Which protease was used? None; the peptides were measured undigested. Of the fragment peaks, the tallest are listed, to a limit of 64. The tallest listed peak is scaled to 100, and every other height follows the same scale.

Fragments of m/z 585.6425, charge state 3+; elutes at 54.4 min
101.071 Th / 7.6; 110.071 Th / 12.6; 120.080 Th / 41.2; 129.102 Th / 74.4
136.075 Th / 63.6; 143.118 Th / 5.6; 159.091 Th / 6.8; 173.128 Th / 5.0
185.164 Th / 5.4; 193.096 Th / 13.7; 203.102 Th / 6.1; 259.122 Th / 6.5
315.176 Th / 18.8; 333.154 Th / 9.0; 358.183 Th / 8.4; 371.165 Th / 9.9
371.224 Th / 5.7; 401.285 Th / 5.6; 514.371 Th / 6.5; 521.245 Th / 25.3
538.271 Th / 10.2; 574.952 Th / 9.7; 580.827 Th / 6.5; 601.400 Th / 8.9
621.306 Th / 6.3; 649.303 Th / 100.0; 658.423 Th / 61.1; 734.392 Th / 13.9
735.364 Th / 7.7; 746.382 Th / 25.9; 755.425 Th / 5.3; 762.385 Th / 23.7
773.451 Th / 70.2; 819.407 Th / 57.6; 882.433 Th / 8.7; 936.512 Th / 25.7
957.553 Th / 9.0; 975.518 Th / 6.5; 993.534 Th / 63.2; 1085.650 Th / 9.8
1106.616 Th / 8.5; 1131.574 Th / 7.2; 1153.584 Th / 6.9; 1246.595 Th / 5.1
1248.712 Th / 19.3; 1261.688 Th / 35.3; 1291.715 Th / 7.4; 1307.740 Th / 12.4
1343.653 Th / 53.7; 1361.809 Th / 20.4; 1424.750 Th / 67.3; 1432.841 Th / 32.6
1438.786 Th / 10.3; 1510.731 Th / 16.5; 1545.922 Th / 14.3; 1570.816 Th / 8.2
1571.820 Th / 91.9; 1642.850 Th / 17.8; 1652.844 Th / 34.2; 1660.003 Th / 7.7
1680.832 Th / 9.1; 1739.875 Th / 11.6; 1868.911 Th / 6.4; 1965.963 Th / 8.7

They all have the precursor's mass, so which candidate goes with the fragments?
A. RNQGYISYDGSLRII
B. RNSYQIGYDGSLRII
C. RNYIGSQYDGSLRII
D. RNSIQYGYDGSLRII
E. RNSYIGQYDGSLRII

Candidate B: RNSYQIGYDGSLRII.

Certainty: almost certain
Peak labels: y3 = 401.285, y4 = 514.371, y5 = 601.400, y6 = 658.423, y7 = 773.451, y8 = 936.512, y9 = 993.534, y10 = 1106.616, b3 = 358.183, b4 = 521.245, b5 = 649.303, b6 = 762.385, b7 = 819.407, b13 = 1510.731, y9-H2O = 975.518, a5 = 621.306, a6 = 734.392, immonium Q = 101.071, immonium Y = 136.075
Likely also present: NAFYTLARDIKAKMD/3 at m/z 586.31, with b3 = 333.154, y11 = 1261.688, y12 = 1424.750, y13 = 1571.820, y14 = 1642.850